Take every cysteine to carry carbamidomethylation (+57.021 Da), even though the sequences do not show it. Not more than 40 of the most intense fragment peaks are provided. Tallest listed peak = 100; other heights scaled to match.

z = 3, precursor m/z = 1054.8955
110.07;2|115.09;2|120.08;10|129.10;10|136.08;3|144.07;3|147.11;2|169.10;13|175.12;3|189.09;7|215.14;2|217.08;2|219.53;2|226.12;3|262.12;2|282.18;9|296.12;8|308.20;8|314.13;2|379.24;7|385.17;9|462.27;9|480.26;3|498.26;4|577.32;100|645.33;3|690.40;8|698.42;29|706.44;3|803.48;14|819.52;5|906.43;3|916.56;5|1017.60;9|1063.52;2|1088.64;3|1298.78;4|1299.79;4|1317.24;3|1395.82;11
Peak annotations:
y5 577.32
y13++ 698.42
y7 803.48
internal PA 169.10
y13 1395.82
F immonium 120.08
y9 1017.60
b4 385.17
internal PAL 282.18
internal PPL 308.20
y6 690.40
b3-H2O 296.12
a2 189.09
y8 916.56
b5 498.26
y12 isotope 1299.79
y12 1298.78
y10 1088.64
y1 175.12
b8 906.43
b6 645.33
y4 480.26
b2 217.08
internal TI 215.14
H immonium 110.07
internal FN 262.12
b3 314.13
Top candidate: DTPALFNFTTQELSSNPPLATILIPPHAR picked at isotope +1
Probability: 0.90
Mods: none
Formula: C144H225N37O43
Observed mass: 3161.665 Da (M+1 peak)
Order not shown by the fragments: D1-T2, N7-F8, T9-N16, P18-L19, P26-A28

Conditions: Sample: Homo sapiens. Conditions of this sample: strain: primary erythroid progenitor (CFU-E) cells; material: whole cell lysate; clinical group: healthy donor; treatment: unstimulated, growth factor deprived; method: label-free LC-MS/MS, Q Exactive. Cleaved with trypsin. Fragmented by HCD.